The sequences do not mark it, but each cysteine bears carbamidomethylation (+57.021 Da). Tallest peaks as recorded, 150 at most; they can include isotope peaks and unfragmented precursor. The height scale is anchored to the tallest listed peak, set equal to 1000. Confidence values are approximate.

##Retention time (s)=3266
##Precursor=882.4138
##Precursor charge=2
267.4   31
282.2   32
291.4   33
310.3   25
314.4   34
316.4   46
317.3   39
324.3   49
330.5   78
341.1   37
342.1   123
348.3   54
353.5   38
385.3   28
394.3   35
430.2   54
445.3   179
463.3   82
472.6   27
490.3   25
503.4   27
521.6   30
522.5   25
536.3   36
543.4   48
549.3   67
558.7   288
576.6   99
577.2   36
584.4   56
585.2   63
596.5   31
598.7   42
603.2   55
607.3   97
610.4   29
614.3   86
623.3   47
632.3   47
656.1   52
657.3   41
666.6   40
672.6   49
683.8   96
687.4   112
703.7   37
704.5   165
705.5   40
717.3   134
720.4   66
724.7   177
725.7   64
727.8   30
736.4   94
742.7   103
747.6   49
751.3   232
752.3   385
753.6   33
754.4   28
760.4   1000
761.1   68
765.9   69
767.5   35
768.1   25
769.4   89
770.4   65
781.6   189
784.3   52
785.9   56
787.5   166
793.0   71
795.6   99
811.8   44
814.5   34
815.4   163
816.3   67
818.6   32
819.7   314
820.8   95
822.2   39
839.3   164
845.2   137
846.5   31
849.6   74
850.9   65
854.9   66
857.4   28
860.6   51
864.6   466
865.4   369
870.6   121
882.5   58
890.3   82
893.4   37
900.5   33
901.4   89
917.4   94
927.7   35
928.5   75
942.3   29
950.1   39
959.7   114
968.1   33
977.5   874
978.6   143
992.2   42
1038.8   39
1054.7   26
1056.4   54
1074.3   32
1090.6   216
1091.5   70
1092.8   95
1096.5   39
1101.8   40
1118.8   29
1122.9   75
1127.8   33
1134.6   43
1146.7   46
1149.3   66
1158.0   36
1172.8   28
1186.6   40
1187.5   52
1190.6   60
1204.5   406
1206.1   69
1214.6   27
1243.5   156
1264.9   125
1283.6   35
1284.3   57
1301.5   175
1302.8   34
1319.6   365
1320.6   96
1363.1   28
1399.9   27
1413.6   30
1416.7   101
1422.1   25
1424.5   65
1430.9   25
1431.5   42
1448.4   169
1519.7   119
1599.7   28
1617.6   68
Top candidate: MLAEN[+0.9840]NLSADQIDGSGK
ID confidence: 50%
Alternative assignments: MLAEN[+0.9840]NLSADQLDGSGK (confidence 50%)
Mass alone cannot separate the I and L versions.
Ions assigned (best match):
- y15++, 760.4
- y10, 977.5
- y12, 1204.5
- y13, 1319.6
- y8, 819.7
- y11, 1090.6
- b4, 445.3
- y14++, 724.7
- b12 or y13-H2O, 1301.5
- b7, 787.5
- y7, 704.5
- y10 M+1, 978.6
- y15, 1519.7
- y7-NH3, 687.4
- b13, 1416.7
- y6, 576.6
- y13 M+1, 1320.6
- y8 M+1, 820.8
- b7-H2O, 769.4
- y9, 890.3
- y5, 463.3
- b9-NH3, 928.5
- y11 M+1, 1091.5
- y4, 348.3
- b5-NH3, 543.4
- b3, 316.4
- b6-NH3, 657.3
- y7 M+1, 705.5
- y12-H2O, 1186.6
- b12-H2O, 1283.6
- y3, 291.4
- b8-NH3, 857.4
- b16-H2O, 1599.7

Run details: Recorded for this sample: material: root nodule bacteroids. enzyme=trypsin. MS instrument: LTQ Orbitrap | fragmentation: CID. Fragment masses are of low resolution, good to about 0.5 m/z.